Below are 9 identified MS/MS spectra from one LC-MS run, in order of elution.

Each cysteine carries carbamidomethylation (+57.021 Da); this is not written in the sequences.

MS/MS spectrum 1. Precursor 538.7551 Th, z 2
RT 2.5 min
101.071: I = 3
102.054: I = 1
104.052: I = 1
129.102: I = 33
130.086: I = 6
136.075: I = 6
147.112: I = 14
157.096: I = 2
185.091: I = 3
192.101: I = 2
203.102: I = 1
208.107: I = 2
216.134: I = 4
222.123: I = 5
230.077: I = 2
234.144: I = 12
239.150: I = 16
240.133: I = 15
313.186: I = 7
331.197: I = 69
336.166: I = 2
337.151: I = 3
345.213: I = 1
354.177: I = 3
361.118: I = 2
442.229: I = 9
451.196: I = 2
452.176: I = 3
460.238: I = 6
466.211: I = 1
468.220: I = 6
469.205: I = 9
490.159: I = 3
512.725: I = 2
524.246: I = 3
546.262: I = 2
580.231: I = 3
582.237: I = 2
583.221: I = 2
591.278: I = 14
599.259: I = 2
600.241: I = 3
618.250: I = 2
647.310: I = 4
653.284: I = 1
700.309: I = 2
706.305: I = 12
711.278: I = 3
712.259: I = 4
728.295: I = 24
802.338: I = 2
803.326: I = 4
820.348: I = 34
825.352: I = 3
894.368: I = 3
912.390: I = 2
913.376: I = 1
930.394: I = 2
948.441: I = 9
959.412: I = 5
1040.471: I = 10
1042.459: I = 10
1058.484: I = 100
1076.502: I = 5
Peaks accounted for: {"y1": 147.112, "y2": 234.144, "y3": 331.197, "y4": 460.238, "y5": 591.278, "y6": 706.305, "y7": 820.348, "y8": 948.441, "b8": 930.394, "y1-H2O": 129.102, "y1-NH3": 130.086, "y2-H2O": 216.134, "y3-H2O": 313.186, "y4-H2O": 442.229, "y7-H2O": 802.338, "y7-NH3": 803.326, "y8-NH3++": 466.211, "b2-H2O": 239.150, "b2-NH3": 240.133, "b3-NH3": 354.177, "b4-H2O": 468.220, "b4-NH3": 469.205, "b5-H2O": 599.259, "b5-NH3": 600.241, "b6-H2O": 728.295, "b7-H2O": 825.352, "b8-H2O": 912.390, "b8-NH3": 913.376, "a1": 101.071, "p": 1076.502, "internal PS-CO": 157.096, "internal PS": 185.091, "internal ND": 230.077, "internal NDM": 361.118, "internal NDME": 490.159, "imm E": 102.054, "imm M": 104.052}
Peptide: QKNDMEPSK (99%)
PTMs: none | Residues the ladder does not order: none

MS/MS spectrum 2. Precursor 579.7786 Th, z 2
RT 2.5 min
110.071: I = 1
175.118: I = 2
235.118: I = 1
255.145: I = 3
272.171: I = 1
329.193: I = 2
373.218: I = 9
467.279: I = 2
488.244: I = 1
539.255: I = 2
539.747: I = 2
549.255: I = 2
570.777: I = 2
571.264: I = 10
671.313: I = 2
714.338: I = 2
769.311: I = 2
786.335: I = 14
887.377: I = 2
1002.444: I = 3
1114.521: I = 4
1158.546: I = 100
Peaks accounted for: {"y1": 175.118, "y2": 272.171, "y3": 373.218, "y4": 488.244, "y6": 714.338, "y10": 1002.444, "b7": 671.313, "b8": 786.335, "b9": 887.377, "y2-NH3": 255.145, "b8-NH3": 769.311, "p-H2O++": 570.777, "p-NH3++": 571.264, "p": 1158.546}
Peptide: RGSGSPEDTPR (99%)
PTMs: none | Residues the ladder does not order: G2-S5, P6-E7

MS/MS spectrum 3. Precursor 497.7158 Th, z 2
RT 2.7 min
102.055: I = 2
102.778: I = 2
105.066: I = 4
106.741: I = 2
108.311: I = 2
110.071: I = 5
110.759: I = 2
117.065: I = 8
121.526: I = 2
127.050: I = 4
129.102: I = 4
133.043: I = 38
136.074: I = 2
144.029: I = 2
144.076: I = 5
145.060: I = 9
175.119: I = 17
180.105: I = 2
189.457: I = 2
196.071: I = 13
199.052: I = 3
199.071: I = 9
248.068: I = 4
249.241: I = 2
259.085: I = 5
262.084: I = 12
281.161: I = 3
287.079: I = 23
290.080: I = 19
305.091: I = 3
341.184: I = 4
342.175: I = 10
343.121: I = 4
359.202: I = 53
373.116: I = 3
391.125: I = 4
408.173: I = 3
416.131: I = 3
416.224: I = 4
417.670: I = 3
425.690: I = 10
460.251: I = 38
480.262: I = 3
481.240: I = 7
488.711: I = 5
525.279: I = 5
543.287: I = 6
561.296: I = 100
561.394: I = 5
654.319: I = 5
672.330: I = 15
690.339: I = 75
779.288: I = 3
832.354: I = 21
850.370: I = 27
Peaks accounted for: {"y1": 175.119, "y3": 359.202, "y4": 460.251, "y5": 561.296, "y6": 690.339, "y7": 850.370, "y7++": 425.690, "b2": 145.060, "b3": 305.091, "y3-NH3": 342.175, "y5-H2O": 543.287, "y6-H2O": 672.330, "y7-H2O": 832.354, "b2-H2O": 127.050, "b3-H2O": 287.079, "a2": 117.065, "p-H2O++": 488.711, "internal SC": 248.068, "internal CE-CO": 262.084, "internal CE": 290.080, "internal CET-H2O": 373.116, "internal CET": 391.125, "imm E": 102.055, "imm C(cam)": 133.043}
Peptide: GSCETTPSR (99%)
PTMs: only the fixed ones | Residues the ladder does not order: G1-S2, P7-S8

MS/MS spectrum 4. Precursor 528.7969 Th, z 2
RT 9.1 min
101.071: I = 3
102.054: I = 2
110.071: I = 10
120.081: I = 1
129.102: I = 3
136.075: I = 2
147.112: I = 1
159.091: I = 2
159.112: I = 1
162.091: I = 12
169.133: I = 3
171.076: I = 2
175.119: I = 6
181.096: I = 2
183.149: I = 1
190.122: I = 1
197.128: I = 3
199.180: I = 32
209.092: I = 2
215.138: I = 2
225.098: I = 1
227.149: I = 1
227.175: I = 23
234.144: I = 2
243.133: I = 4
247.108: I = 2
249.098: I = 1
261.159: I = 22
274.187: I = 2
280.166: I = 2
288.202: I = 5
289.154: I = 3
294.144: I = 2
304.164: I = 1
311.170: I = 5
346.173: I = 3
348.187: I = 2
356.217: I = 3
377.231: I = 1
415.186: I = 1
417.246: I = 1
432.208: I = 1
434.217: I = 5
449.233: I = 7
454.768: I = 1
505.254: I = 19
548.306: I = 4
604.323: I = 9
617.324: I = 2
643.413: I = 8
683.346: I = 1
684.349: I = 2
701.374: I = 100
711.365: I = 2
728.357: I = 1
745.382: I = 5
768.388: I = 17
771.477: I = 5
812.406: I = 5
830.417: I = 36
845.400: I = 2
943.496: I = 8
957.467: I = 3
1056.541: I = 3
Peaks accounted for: {"y1": 175.119, "y2": 274.187, "y3": 434.217, "y4": 505.254, "y5": 604.323, "y6": 701.374, "y7": 830.417, "y8": 943.496, "b2": 227.175, "b3": 356.217, "y6-NH3": 684.349, "y7-H2O": 812.406, "a2": 199.180, "internal PV-CO": 169.133, "internal PV": 197.128, "internal LE-CO": 215.138, "internal LE": 243.133, "imm E": 102.054}
Peptide: ILEPVACVR (99%)
PTMs: only the fixed ones | Residues the ladder does not order: none

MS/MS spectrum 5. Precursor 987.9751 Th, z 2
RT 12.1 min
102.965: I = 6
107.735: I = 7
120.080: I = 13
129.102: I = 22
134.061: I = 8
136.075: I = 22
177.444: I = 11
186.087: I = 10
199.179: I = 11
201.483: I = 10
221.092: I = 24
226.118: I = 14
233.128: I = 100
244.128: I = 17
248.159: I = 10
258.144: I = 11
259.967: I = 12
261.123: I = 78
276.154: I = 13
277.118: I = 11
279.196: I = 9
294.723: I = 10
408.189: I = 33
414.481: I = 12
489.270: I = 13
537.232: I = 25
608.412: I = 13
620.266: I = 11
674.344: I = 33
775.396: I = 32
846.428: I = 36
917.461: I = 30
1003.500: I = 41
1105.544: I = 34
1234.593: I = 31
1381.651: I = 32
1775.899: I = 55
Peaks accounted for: {"y2": 276.154, "y4": 489.270, "y6": 674.344, "y7": 775.396, "y8": 846.428, "y9": 917.461, "y11": 1105.544, "y12": 1234.593, "y13": 1381.651, "b2": 221.092, "y1-H2O": 129.102, "y2-H2O": 258.144, "internal AAT-H2O": 226.118, "internal AAT": 244.128, "internal PYF": 408.189, "internal PYFE": 537.232, "imm F": 120.080, "imm Y": 136.075}
Peptide: YGIPYFETSAATGQNVEK (99%)
PTMs: none | Residues the ladder does not order: Y1-G2, I3-Y5, T8-S9, G13-Q14, N15-V16, E17-K18

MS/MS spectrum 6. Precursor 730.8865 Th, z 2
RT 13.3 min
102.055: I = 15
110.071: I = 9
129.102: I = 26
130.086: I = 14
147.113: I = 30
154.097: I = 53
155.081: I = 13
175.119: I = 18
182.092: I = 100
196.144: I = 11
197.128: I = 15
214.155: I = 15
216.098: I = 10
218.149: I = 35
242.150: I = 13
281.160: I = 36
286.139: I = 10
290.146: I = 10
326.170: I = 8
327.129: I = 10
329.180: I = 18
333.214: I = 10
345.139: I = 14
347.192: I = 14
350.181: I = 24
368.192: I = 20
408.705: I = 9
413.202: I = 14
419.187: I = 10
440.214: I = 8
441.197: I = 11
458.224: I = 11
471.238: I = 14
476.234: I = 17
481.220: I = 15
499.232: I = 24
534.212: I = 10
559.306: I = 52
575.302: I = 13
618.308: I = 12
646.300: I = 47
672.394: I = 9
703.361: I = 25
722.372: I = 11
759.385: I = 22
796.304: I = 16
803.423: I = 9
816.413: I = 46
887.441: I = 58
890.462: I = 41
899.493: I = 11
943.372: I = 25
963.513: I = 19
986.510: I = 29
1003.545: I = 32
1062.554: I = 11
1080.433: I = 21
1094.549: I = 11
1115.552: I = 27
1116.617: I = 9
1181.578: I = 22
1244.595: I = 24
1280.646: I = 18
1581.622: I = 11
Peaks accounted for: {"y1": 147.113, "y3": 333.214, "y5": 559.306, "y6": 672.394, "y7": 803.423, "y8": 890.462, "y9": 1003.545, "b2": 216.098, "b3": 345.139, "b4": 458.224, "y1-H2O": 129.102, "y1-NH3": 130.086, "b3-H2O": 327.129, "b4-H2O": 440.214, "b4-NH3": 441.197, "p-NH3++": 722.372, "internal PESV": 413.202, "imm E": 102.055}
Peptide: QSEILSMLPESVK (99%)
PTMs: none | Residues the ladder does not order: Q1-S2, P9-E10, S11-V12

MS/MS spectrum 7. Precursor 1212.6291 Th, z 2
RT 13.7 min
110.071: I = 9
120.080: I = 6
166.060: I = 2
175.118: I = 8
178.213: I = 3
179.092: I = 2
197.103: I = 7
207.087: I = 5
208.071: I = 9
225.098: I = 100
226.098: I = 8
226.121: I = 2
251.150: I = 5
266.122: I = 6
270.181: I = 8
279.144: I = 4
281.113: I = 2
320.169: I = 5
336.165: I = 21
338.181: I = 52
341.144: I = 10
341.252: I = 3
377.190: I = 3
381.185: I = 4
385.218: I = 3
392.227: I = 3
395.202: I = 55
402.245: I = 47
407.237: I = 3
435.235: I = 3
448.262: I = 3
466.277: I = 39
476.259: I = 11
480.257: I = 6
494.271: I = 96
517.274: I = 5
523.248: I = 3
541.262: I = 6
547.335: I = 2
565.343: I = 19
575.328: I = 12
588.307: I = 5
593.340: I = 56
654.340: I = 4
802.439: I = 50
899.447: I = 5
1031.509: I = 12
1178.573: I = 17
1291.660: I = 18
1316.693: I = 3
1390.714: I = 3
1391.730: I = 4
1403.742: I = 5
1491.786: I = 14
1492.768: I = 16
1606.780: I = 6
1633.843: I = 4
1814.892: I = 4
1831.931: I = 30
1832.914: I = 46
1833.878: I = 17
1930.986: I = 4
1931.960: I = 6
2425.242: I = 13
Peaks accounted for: {"y1": 175.118, "y3": 402.245, "y4": 517.274, "y5": 588.307, "y7": 802.439, "y9": 1031.509, "y10": 1178.573, "y11": 1291.660, "y13": 1491.786, "y17": 1930.986, "b2": 225.098, "b3": 338.181, "b4": 395.202, "b5": 494.271, "b6": 593.340, "y3-NH3": 385.218, "y8-H2O": 899.447, "y16-NH3": 1814.892, "b2-H2O": 207.087, "b3-H2O": 320.169, "b4-H2O": 377.190, "b5-H2O": 476.259, "b6-H2O": 575.328, "a2": 197.103, "a5": 466.277, "a6": 565.343, "internal HI": 251.150, "internal IGV": 270.181, "internal PQD": 341.144, "internal HIGV": 407.237, "internal PQDTV": 541.262, "internal PQDTVL": 654.340, "imm H": 110.071, "imm F": 120.080}
Peptide: SHIGVVPQDTVLFNDTIADNIR (99%)
PTMs: none | Residues the ladder does not order: S1-H2, P7-D9, T10-V11, N14-D15, T16-I17, N20-I21

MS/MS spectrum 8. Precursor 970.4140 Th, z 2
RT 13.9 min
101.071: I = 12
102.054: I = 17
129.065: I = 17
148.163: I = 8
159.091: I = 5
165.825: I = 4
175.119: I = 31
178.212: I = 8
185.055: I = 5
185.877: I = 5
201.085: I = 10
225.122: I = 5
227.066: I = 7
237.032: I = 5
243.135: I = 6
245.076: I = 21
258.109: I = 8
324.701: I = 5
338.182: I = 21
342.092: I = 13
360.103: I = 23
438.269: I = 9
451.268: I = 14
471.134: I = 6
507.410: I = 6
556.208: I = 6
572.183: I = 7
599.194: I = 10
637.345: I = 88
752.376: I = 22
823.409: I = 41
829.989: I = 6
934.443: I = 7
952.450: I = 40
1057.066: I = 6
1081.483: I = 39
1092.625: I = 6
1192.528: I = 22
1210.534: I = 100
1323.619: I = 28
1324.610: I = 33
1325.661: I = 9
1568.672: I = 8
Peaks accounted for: {"y1": 175.119, "y2": 338.182, "y3": 451.268, "y4": 637.345, "y5": 752.376, "y6": 823.409, "y7": 952.450, "y8": 1081.483, "y9": 1210.534, "y10": 1323.619, "b2": 129.065, "b3": 258.109, "y7-H2O": 934.443, "y9-H2O": 1192.528, "b6-H2O": 599.194, "a2": 101.071, "internal AE": 201.085, "internal EL-H2O": 225.122, "internal ED-H2O": 227.066, "internal EL": 243.135, "internal ED": 245.076, "internal EDD-H2O": 342.092, "internal EDD": 360.103, "imm E": 102.054, "imm W": 159.091}
Peptide: GAEDDELEEEADWIYR (99%)
PTMs: none | Residues the ladder does not order: G1-A2, D4-E6

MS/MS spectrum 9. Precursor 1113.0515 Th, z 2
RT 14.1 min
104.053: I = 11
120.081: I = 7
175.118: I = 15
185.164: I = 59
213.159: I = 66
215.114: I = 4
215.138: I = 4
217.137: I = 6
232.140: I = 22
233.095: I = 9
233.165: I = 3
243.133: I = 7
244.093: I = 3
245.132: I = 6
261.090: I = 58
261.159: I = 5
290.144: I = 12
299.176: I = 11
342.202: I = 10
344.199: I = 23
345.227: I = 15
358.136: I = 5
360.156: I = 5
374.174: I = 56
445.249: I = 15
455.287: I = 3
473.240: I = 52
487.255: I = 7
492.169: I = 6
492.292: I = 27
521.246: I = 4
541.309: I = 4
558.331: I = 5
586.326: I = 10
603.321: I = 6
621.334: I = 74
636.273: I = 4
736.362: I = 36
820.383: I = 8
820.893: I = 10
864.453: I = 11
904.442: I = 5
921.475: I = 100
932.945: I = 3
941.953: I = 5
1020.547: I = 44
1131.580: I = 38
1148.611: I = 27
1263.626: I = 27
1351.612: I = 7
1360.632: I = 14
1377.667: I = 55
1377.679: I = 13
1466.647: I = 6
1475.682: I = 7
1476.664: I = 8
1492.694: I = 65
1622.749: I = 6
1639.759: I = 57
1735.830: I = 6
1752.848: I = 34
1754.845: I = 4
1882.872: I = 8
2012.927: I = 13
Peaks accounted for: {"y1": 175.118, "y2": 232.140, "y3": 345.227, "y4": 492.292, "y5": 621.334, "y6": 736.362, "y7": 864.453, "y8": 921.475, "y9": 1020.547, "y10": 1148.611, "y11": 1263.626, "y12": 1377.679, "y13": 1492.694, "y14": 1639.759, "y14++": 820.383, "y15": 1752.848, "y17": 2012.927, "b2": 213.159, "b3": 344.199, "b4": 473.240, "b5": 586.326, "y2-NH3": 215.114, "y5-H2O": 603.321, "y8-NH3": 904.442, "y10-NH3": 1131.580, "y12-NH3": 1360.632, "y13-NH3": 1475.682, "y14-NH3": 1622.749, "y15-NH3": 1735.830, "y16-NH3++": 932.945, "a2": 185.164, "a4": 445.249, "a5": 558.331, "internal EL-CO": 215.138, "internal IM-CO": 217.137, "internal ME-CO": 233.095, "internal LF-CO": 233.165, "internal EL": 243.133, "internal DQ": 244.093, "internal IM": 245.132, "internal ME": 261.090, "internal LF": 261.159, "internal NDQ": 358.136, "internal IME": 374.174, "internal IMEL": 487.255, "internal FDND": 492.169, "imm M": 104.053, "imm F": 120.081}
Peptide: VIMELFDNDQVGKDEFLGR (99%)
PTMs: none | Residues the ladder does not order: V1-I2

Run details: Protein cleavage by trypsin. Recorded on Orbitrap Fusion Lumos.